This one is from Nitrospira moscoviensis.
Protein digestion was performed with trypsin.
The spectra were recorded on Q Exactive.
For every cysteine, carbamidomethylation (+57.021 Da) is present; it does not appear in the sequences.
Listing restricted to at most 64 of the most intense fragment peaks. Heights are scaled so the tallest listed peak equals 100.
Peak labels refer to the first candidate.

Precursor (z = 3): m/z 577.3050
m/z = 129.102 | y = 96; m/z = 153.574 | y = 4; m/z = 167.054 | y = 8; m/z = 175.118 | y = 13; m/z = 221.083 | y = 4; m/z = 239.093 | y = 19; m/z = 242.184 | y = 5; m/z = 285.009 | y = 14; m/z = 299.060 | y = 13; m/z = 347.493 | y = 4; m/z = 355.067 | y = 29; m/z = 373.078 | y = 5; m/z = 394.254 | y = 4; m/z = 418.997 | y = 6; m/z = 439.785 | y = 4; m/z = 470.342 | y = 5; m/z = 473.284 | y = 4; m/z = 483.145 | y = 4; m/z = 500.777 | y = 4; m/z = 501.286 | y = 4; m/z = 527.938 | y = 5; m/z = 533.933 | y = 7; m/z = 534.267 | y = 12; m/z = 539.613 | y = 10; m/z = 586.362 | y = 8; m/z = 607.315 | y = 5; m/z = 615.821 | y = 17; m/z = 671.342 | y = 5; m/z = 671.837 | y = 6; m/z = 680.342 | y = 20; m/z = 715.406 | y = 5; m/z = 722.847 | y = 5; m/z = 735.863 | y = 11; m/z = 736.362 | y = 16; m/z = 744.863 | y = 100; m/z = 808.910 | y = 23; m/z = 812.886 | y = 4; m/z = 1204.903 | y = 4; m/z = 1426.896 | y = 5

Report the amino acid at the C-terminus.
Residue: arginine (R).

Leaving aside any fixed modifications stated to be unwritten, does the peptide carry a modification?
No, nothing to report.

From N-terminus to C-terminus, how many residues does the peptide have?
Residues: 14.

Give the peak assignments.
y1 +R	175.12
y4 +QVA	473.28
y5 +L	586.36
y6 +E	715.41
y8++ +RE	500.78
y10++ +TE	615.82
y11++ +E	680.34
y12++ +E	744.86
y13++ +K	808.91
b2 +LK	242.18
y11-H2O++	671.34
y12-H2O++	735.86
y12-H2O++ isotope	736.36

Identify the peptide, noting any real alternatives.
LKEETEREELQVAR
Probability: 99%

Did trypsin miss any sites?
The peptide has 2, after K2 and R7.

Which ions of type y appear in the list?
y1, y4, y5, y6, y8, y10, y11, y12 and y13.